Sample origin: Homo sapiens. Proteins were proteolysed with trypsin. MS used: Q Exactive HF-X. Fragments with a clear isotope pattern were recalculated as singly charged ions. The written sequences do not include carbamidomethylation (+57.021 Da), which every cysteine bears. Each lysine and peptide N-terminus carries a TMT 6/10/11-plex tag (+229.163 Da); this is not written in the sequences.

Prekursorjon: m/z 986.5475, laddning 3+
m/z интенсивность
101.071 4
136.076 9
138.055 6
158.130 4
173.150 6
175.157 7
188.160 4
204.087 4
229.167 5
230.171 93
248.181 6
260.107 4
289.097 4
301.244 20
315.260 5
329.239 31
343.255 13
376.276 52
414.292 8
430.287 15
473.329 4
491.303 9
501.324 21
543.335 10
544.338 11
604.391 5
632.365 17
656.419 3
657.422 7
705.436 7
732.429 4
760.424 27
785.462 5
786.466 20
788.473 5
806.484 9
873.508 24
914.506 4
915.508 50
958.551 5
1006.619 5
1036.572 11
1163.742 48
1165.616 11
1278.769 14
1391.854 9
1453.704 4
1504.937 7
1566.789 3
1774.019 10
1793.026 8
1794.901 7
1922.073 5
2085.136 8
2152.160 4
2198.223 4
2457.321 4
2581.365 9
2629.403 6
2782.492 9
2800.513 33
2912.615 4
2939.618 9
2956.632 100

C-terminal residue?
K, that is, lysine.

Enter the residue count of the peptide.
The peptide is 19 residues long.

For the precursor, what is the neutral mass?
2956.621 Da, calculated as (m/z − 1.00728) × 3.

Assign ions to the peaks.
376.276	y1
491.303	y2
604.391	y3
705.436	y4
806.484	y5
1163.742	y6
1278.769	y7
1391.854	y8
1504.937	y9
1793.026	y11
1922.073	y12
2085.136	y13
2198.223	y14
2457.321	y16
2629.403	y18
329.239	b1
430.287	b2
501.324	b3
632.365	b4
760.424	b5
873.508	b6
1036.572	b7
1165.616	b8
1453.704	b10
1566.789	b11
1794.901	b13
2152.160	b14
788.473	y5-H2O
301.244	a1
473.329	a3
732.429	a5
260.107	int(MQ)
289.097	int(CQ)
101.071	imm(Q)
136.076	imm(Y)
230.171	cleaved tag

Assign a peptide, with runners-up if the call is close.
VTAMQLYECQLIDKTTLDK
Confidence in the match: secure, 99%

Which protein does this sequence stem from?
Desmoplakin (DSP, P15924), residues 1975 to 1993.